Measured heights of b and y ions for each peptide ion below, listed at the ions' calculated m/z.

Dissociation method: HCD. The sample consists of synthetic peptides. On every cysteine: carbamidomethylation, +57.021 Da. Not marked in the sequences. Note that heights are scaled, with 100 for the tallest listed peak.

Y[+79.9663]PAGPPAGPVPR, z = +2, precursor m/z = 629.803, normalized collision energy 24
175.119,"3" [y1]; 272.172,"39" [y2]; 341.090,"43" [b2]; 395.732,"56" [y8^2]; 412.127,"35" [b3]; 424.243,"6" [y9^2]
459.761,"8" [y10^2]; 468.293,"7" [y4]; 469.148,"40" [b4]; 508.288,"50" [y11^2]; 525.314,"17" [y5]; 566.201,"7" [b5]
596.352,"4" [y6]; 693.404,"20" [y7]; 734.291,"11" [b7]; 790.457,"63" [y8]; 791.312,"4" [b8]; 847.478,"100" [y9]
918.516,"30" [y10]; 987.434,"34" [b10]; 1084.486,"1" [b11]

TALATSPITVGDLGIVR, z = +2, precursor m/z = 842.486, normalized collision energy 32
173.092,"35" [b2]; 175.119,"12" [y1]; 274.187,"5" [y2]; 286.176,"42" [b3]; 357.213,"14" [b4]; 387.271,"2" [y3]
444.293,"4" [y4]; 458.261,"4" [b5]; 545.293,"3" [b6]; 557.377,"31" [y5]; 570.343,"5" [y11^2]; 613.859,"2" [y12^2]
672.404,"3" [y6]; 729.425,"27" [y7]; 755.430,"2" [b8]; 828.494,"14" [y8]; 929.541,"27" [y9]; 1042.625,"6" [y10]
1139.678,"100" [y11]; 1226.710,"37" [y12]; 1327.758,"32" [y13]; 1398.795,"12" [y14]; 1511.879,"2" [y15]

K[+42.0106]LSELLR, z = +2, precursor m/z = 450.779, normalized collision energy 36
175.119,"22" [y1]; 284.197,"6" [b2]; 288.203,"5" [y2]; 371.229,"3" [b3]; 401.287,"14" [y3]; 530.330,"8" [y4]
617.362,"100" [y5]; 730.446,"38" [y6]

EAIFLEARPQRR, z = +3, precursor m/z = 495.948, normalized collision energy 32
175.119,"22" [y1]; 201.087,"19" [b2]; 314.171,"3" [b3]; 356.720,"1" [y5^2]; 392.238,"16" [y6^2]; 456.760,"27" [y7^2]
513.302,"53" [y8^2]; 556.331,"3" [y4]; 586.836,"100" [y9^2]; 643.378,"29" [y10^2]; 656.362,"1" [b11^2]; 678.897,"7" [y11^2]

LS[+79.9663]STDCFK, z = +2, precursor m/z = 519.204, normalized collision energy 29
147.113,"44" [y1]; 281.090,"23" [b2]; 294.181,"34" [y2]; 454.212,"63" [y3]; 569.239,"48" [y4]; 670.286,"58" [y5]
757.319,"100" [y6]; 924.317,"49" [y7]

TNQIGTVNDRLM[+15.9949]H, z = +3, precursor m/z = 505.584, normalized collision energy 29
156.077,"57" [y1]; 216.098,"30" [b2]; 303.112,"4" [y2]; 344.156,"24" [b3]; 401.187,"5" [y6^2]; 450.721,"12" [y7^2]
457.241,"5" [b4]; 501.245,"10" [y8^2]; 529.756,"100" [y9^2]; 572.297,"4" [y4]; 586.298,"38" [y10^2]; 650.327,"11" [y11^2]
687.324,"4" [y5]; 707.349,"3" [y12^2]; 801.367,"13" [y6]; 900.436,"5" [y7]; 1001.483,"1" [y8]; 1058.505,"9" [y9]

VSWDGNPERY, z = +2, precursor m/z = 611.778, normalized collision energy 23
182.081,"7" [y1]; 187.108,"32" [b2]; 338.182,"8" [y2]; 373.187,"4" [b3]; 467.225,"3" [y3]; 488.214,"18" [b4]
518.728,"88" [y8^2]; 521.241,"26" [b9^2]; 545.235,"3" [b5]; 562.244,"29" [y9^2]; 564.278,"100" [y4]; 659.278,"14" [b6]
678.321,"15" [y5]; 735.342,"65" [y6]; 850.369,"83" [y7]; 1036.448,"64" [y8]; 1041.475,"2" [b9]; 1123.480,"41" [y9]

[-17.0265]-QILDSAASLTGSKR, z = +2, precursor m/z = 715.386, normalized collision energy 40
175.119,"72" [y1]; 225.123,"8" [b2]; 303.214,"10" [y2]; 338.207,"60" [b3]; 374.719,"7" [y7^2]; 390.246,"8" [y3]
410.238,"7" [y8^2]; 445.756,"3" [y9^2]; 447.267,"43" [y4]; 453.234,"37" [b4]; 489.272,"5" [y10^2]; 540.266,"23" [b5]
546.786,"2" [y11^2]; 548.315,"67" [y5]; 603.328,"1" [y12^2]; 611.304,"4" [b6]; 661.399,"38" [y6]; 682.341,"2" [b7]
748.431,"96" [y7]; 819.468,"100" [y8]; 890.505,"46" [y9]; 977.537,"43" [y10]; 1092.564,"34" [y11]; 1205.648,"3" [y12]